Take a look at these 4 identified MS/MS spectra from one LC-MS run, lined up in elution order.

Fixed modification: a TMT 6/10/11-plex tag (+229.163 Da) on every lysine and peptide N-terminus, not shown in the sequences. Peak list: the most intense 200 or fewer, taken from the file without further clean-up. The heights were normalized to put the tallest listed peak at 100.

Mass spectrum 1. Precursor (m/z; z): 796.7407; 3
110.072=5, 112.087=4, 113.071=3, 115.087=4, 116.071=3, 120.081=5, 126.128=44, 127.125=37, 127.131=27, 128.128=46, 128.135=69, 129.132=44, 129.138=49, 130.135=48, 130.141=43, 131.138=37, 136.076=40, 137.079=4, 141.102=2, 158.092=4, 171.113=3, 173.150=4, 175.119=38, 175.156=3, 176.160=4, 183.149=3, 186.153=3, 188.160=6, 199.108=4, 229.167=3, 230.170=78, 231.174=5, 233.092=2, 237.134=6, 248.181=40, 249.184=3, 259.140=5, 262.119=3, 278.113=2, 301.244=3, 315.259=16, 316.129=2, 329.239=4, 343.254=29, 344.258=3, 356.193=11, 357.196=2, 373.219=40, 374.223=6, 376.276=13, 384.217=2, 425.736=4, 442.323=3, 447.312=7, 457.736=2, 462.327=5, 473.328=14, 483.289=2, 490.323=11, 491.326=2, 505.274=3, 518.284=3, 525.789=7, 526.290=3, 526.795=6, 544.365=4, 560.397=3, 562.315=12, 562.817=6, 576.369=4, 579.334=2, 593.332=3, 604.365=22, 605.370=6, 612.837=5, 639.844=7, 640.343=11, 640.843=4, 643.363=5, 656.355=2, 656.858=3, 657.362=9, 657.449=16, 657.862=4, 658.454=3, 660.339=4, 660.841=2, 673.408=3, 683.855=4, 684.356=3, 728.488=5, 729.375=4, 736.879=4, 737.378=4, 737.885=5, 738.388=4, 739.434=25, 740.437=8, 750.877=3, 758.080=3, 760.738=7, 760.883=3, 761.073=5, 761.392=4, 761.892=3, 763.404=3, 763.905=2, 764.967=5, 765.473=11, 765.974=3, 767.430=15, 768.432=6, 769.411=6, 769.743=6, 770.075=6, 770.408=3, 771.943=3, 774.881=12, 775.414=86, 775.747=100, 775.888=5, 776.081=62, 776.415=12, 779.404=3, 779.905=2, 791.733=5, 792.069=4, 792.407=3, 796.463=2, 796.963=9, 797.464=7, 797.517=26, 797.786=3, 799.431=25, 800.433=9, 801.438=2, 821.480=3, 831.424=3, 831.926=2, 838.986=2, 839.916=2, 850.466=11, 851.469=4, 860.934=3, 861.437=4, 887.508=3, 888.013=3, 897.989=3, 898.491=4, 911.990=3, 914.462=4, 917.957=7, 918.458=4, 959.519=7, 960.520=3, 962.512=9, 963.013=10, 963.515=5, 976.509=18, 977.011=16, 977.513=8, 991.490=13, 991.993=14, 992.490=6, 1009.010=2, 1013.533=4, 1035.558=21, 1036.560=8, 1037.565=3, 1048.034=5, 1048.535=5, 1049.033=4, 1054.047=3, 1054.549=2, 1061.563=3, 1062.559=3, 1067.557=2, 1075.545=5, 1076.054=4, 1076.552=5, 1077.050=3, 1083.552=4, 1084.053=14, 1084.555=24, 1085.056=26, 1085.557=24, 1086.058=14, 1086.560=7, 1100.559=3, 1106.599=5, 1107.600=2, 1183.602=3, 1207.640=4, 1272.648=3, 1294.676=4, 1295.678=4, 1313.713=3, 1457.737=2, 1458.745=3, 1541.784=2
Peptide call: LFNYM[Oxidation]YSTAPRPSLEPTR
ID confidence: 0.99
Explained intensity: 63%
Matched peaks: precursor-CH4SO+++ isotope (775.747), precursor-CH4SO+++ (775.414), intact tag (230.170), reporter ion (128.135), precursor-CH4SO+++ 2nd isotope (776.081), reporter ion (129.138), reporter ion (130.135), reporter ion (128.128), reporter ion (126.128), reporter ion (129.132), reporter ion (130.141), immonium Y (136.076), y3 (373.219), y1 (175.119), reporter ion (131.138), reporter ion (127.125), b1 (343.254), reporter ion (127.131), y7 (799.431), a4 (739.434), b3 (604.365), y9-NH3 (1035.558), a1 (315.259), b4 (767.430), y10++ (562.315), precursor-CH4SO+++ 3rd isotope (776.415), b5-CH4SO (850.466), b2 (490.323), y3-NH3 (356.193), y7 isotope (800.433), y9-NH3 isotope (1036.560), a4 isotope (740.437), b3 isotope (605.370), y3 isotope (374.223), y10++ isotope (562.817), b4 isotope (768.432), intact tag isotope (231.174), a2 (462.327), y13++ (737.885), b16-H2O++ isotope (1048.535), immonium F (120.081), y2-NH3 (259.140), b16-H2O++ (1048.034), y10-NH3 (1106.599), y11++ (612.837), y12-NH3 (1294.676), immonium R-NH3 (112.087), a3 (576.369), y13++ isotope (738.388), b5-CH4SO isotope (851.469), b5 (914.462), b6-CH4SO (1013.533), y1-NH3 (158.092), b16-H2O++ 2nd isotope (1049.033), y12-NH3 isotope (1295.678), y11-NH3 (1207.640), immonium Y isotope (137.079), y13-NH3++ (729.375), y9-NH3++ (518.284), b1 isotope (344.258), b7-CH4SO (1100.559), b9-CH4SO (1272.648), y12++ isotope (656.858), y9-NH3 2nd isotope (1037.565), y13-NH3 isotope (1458.745), y13-NH3 (1457.737), y10-NH3 isotope (1107.600), y3-NH3 isotope (357.196), y12++ (656.355), y7 2nd isotope (801.438), b2 isotope (491.326)

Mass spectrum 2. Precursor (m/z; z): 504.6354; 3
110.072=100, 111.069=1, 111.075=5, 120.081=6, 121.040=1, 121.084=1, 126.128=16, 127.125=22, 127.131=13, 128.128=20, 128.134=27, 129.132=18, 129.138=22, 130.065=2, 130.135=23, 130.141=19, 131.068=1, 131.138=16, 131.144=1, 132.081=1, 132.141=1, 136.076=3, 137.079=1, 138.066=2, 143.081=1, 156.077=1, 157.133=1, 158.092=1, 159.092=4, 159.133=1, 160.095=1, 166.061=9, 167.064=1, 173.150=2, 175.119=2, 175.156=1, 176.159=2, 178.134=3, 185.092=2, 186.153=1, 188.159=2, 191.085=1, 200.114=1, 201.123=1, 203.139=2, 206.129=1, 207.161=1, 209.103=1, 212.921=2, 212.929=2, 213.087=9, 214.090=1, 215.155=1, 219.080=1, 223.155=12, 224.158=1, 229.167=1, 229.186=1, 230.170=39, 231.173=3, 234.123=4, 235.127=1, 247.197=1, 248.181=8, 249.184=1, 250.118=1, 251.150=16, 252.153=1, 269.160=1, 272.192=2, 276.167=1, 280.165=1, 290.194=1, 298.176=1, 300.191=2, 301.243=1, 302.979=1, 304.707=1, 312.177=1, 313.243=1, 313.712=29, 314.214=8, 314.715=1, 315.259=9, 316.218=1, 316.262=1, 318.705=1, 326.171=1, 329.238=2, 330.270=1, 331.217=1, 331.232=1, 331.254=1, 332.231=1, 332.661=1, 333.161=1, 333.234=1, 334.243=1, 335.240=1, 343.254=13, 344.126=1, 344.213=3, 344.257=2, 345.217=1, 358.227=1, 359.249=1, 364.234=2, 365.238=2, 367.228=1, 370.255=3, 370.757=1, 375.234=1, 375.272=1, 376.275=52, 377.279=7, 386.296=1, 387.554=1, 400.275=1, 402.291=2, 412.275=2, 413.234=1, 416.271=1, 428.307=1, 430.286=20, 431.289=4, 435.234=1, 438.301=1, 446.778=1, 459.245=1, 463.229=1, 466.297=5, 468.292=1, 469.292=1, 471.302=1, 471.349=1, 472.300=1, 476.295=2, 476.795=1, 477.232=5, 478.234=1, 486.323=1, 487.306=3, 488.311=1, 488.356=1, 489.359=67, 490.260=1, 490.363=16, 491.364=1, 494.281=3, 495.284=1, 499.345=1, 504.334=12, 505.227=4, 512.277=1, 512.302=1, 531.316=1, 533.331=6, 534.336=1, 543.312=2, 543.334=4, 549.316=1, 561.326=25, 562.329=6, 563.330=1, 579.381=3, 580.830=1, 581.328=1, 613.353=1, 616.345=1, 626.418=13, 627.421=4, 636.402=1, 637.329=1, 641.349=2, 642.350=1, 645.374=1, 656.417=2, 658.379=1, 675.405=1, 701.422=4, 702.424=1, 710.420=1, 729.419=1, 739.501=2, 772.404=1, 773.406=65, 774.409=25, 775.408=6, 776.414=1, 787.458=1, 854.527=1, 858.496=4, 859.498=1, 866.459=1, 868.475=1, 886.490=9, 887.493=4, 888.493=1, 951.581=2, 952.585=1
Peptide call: ISMPDIHLK
ID confidence: 0.99
Explained intensity: 82%; Protein match: AHNAK nucleoprotein (AHNAK, A0A3Q2HJF2)
Matched peaks: immonium H (110.072), y2 (489.359), b5 (773.406), y1 (376.275), intact tag (230.170), y3++ (313.712), reporter ion (128.134), b5 isotope (774.409), b3 (561.326), reporter ion (130.135), reporter ion (127.125), reporter ion (129.138), reporter ion (128.128), b2 (430.286), reporter ion (130.141), reporter ion (129.132), reporter ion (131.138), internal IH (251.150), reporter ion (126.128), y2 isotope (490.363), b1 (343.254), reporter ion (127.131), y3 (626.418), internal IH-CO (223.155), b6 (886.490), internal PD (213.087), a1 (315.259), y3++ isotope (314.214), y1 isotope (377.279), a3 (533.331), b3 isotope (562.329), b5 2nd isotope (775.408), immonium H isotope (111.075), y3 isotope (627.421), b6 isotope (887.493), a6 (858.496), b2 isotope (431.289), intact tag isotope (231.173), y4++ (370.255), y6++ (476.295), b2-H2O (412.275), y6 (951.581), a2 (402.291), b1 isotope (344.257), internal PD-CO (185.092), y4 (739.501), b3-H2O (543.312), internal IHL (364.234), a3 isotope (534.336), internal IH isotope (252.153), y2 2nd isotope (491.364), y3++ 2nd isotope (314.715), b3 2nd isotope (563.330), internal IH-CO isotope (224.158), y1-NH3 (359.249), a6 isotope (859.498), y6++ isotope (476.795), y5 (854.527), b7++ (512.277), b6 2nd isotope (888.493), internal PDI (326.171), a1 isotope (316.262), internal PD isotope (214.090), y6 isotope (952.585), y2-H2O (471.349), y4++ isotope (370.757), reporter ion (131.144), b4 (658.379), internal MPD (344.126), internal PDIH (463.229), b6-H2O (868.475), internal SM-CO (191.085), b5 3rd isotope (776.414), reporter ion isotope (132.141), internal SM (219.080)

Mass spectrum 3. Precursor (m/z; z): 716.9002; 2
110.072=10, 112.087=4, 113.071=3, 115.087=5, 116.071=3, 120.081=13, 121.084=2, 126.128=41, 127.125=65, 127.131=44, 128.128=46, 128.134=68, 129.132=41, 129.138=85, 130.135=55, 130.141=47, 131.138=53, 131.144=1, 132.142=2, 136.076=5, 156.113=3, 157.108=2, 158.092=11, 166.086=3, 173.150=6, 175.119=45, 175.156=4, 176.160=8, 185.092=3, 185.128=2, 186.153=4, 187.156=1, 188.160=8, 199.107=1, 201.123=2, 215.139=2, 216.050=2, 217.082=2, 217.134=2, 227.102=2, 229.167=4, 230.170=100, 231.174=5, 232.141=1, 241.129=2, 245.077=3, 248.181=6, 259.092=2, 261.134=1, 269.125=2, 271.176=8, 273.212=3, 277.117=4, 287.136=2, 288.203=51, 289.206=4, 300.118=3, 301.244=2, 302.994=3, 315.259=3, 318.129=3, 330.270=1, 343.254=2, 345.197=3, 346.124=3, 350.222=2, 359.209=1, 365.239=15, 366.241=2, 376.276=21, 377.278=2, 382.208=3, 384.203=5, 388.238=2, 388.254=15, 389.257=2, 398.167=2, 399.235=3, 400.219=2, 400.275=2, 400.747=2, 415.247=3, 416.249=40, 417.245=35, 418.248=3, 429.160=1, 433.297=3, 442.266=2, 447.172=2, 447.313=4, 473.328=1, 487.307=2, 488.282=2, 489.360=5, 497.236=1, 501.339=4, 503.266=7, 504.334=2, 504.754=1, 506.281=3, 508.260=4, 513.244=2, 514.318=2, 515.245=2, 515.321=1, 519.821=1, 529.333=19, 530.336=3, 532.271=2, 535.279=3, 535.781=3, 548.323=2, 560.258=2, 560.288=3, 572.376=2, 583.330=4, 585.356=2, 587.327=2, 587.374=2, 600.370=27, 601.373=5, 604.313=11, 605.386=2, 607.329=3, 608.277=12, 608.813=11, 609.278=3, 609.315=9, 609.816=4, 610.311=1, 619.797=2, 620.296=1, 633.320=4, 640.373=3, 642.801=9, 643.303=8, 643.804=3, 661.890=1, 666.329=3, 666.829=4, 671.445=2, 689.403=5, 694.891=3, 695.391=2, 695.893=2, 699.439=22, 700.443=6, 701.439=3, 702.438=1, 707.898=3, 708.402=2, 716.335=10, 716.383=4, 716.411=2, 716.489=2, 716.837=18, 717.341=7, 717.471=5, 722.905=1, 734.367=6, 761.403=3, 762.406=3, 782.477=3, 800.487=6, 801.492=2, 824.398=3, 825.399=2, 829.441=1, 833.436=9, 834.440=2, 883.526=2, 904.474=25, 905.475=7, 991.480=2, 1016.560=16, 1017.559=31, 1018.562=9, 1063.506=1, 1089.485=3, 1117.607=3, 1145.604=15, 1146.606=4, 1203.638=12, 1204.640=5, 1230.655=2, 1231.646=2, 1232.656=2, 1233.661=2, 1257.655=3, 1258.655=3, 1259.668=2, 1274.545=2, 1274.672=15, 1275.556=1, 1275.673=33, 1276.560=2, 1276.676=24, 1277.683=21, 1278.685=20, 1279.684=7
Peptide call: WIAVTTDEIR
ID confidence: 0.99
Explained intensity: 66%; Protein match: Titin (TTN, A0A5F5PKC5)
Matched peaks: intact tag (230.170), reporter ion (129.138), reporter ion (128.134), reporter ion (127.125), reporter ion (130.135), reporter ion (131.138), y2 (288.203), reporter ion (130.141), reporter ion (128.128), y1 (175.119), reporter ion (127.131), reporter ion (126.128), reporter ion (129.132), b1 (416.249), y3 (417.245), y9 (1017.559), b3 (600.370), y8 (904.474), b4 (699.439), b2 (529.333), b7 (1016.560), a1 (388.254), b8 (1145.604), y1-NH3 (158.092), y7 (833.436), y9 isotope (1018.562), y2-NH3 (271.176), y8 isotope (905.475), b5 (800.487), y6 (734.367), b4 isotope (700.443), intact tag isotope (231.174), b3 isotope (601.373), immonium R-NH3 (112.087), a2 (501.339), b8 isotope (1146.606), y2 isotope (289.206), y5 (633.320), internal DE (245.077), b2 isotope (530.336), y3-H2O (399.235), b4 2nd isotope (701.439), internal TDE (346.124), a8 (1117.607), precursor-H2O++ (707.898), internal TTD-H2O (300.118), b5-H2O (782.477), y3 isotope (418.248), internal TTD (318.129), internal VT (201.123), internal TTDE (447.172), y4-NH3 (515.245), y7 isotope (834.440), y4 (532.271), a4 (671.445), a3 (572.376), precursor-H2O++ isotope (708.402), internal TD (217.082), b6-H2O (883.526), a1 isotope (389.257), y1-H2O (157.108), b5 isotope (801.492), y3-NH3 (400.219), internal IA (185.128), reporter ion isotope (132.142), reporter ion (131.144), b4 3rd isotope (702.438)

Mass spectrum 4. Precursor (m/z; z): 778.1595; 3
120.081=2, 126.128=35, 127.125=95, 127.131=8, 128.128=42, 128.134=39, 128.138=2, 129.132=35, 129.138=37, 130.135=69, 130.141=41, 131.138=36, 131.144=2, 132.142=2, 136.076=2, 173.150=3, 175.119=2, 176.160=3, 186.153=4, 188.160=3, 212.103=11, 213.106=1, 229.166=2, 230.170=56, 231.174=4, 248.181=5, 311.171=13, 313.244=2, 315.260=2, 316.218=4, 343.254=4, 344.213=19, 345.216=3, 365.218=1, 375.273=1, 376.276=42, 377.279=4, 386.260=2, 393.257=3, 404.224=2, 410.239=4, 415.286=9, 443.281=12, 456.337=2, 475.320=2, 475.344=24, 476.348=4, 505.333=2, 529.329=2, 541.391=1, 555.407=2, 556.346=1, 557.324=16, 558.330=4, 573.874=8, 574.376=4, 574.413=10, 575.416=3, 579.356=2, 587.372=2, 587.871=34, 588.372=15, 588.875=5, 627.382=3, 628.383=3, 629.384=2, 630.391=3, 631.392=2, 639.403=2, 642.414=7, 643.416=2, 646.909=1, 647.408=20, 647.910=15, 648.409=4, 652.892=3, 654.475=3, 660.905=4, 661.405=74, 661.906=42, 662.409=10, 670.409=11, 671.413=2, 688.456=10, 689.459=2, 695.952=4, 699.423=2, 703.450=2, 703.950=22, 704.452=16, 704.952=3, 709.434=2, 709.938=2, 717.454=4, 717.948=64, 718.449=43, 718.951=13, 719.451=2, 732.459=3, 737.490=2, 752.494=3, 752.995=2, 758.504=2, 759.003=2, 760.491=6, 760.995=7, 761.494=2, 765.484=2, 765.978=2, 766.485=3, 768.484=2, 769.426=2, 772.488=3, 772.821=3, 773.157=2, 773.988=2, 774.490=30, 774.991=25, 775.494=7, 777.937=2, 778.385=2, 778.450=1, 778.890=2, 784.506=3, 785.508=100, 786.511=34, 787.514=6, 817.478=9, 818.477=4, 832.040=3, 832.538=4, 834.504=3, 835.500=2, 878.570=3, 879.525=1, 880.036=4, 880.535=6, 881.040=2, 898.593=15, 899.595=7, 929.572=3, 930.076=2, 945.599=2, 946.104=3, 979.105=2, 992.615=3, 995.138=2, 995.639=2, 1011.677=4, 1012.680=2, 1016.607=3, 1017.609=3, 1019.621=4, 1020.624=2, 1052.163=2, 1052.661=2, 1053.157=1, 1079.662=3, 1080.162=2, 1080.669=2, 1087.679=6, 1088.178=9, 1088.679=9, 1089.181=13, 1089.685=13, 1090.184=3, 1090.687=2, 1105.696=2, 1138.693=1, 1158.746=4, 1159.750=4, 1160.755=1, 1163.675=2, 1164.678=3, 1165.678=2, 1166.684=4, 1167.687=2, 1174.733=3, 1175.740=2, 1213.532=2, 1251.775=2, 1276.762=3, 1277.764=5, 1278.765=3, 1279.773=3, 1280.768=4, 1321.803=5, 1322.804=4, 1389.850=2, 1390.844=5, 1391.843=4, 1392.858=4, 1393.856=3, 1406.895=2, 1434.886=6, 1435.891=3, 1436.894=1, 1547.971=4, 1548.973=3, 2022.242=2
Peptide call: NVNIFKFIIPNVVK
ID confidence: 0.99
Explained intensity: 79%
Matched peaks: y5 (785.508), reporter ion (127.125), b7++ (661.405), reporter ion (130.135), b8++ (717.948), intact tag (230.170), b8++ isotope (718.449), b7++ isotope (661.906), reporter ion (128.128), y1 (376.276), reporter ion (130.141), reporter ion (128.134), reporter ion (129.138), reporter ion (131.138), reporter ion (129.132), reporter ion (126.128), y5 isotope (786.511), b6++ (587.871), b9++ (774.490), b9++ isotope (774.991), y2 (475.344), b1 (344.213), b3 (557.324), b6++ isotope (588.372), y6 (898.593), b8++ 2nd isotope (718.951), internal PNV (311.171), b2 (443.281), internal PN (212.103), b4 (670.409), y3 (574.413), b7++ 2nd isotope (662.409), y4 (688.456), b5 (817.478), a2 (415.286), reporter ion (127.131), y6 isotope (899.595), b9++ 2nd isotope (775.494), a4 (642.414), b8 (1434.886), b11++ isotope (880.535), y5 2nd isotope (787.514), b6++ 2nd isotope (588.875), b7 (1321.803), y2 isotope (476.348), a1 (316.218), y7 (1011.677), y1 isotope (377.279), b11++ (880.036), y8 isotope (1159.750), internal PNVV (410.239), b9 (1547.971), b7 isotope (1322.804), intact tag isotope (231.174), b3 isotope (558.330), y10++ isotope (832.538), y8 (1158.746), b5 isotope (818.477), b8 isotope (1435.891), precursor-NH3+++ isotope (772.821), b6 (1174.733), b7-NH3++ (652.892), y10++ (832.040), y3 isotope (575.416), internal NIFK (732.459), precursor-NH3+++ (772.488), y5++ (393.257), y12++ isotope (946.104), b1 isotope (345.216), b9 isotope (1548.973), b12++ (929.572), b9-H2O++ 2nd isotope (766.485), y4 isotope (689.459), y7 isotope (1012.680), b9-H2O++ (765.484), b8-NH3++ (709.434), b8++ 3rd isotope (719.451), immonium F (120.081), b4 isotope (671.413), y12++ (945.599), precursor-NH3+++ 2nd isotope (773.157), y9++ (758.504), b11++ 2nd isotope (881.040), b6-NH3++ (579.356), b8-NH3++ isotope (709.938), b6 isotope (1175.740), y13++ (995.138), a8 (1406.895), a4 isotope (643.416), y9++ isotope (759.003), y5-NH3 (768.484), b12++ isotope (930.076), b13++ (979.105), a3 (529.329), reporter ion isotope (132.142), reporter ion (128.138), y13++ isotope (995.639), b9-H2O++ isotope (765.978), internal FK (505.333), reporter ion (131.144), internal PN isotope (213.106), b8 2nd isotope (1436.894), y8 2nd isotope (1160.755)

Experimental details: The specimen is from Equus caballus. Snap-frozen gluteal muscle in RIPA buffer; FASP trypsin digest; C18 desalting; TMT10 labelling, pooled; OFFGEL fractionation into 12 fractions; EASY-nLC 1200 C18 nano-LC; Q Exactive HF-X, top 20 HCD. Sample details: strain: Warmblood; material: gluteus medius muscle; mixed groups: myofibrillar myopathy and control horses in one TMT10 set; extract: RIPA buffer protein extract, tryptic peptides. Protease used: trypsin.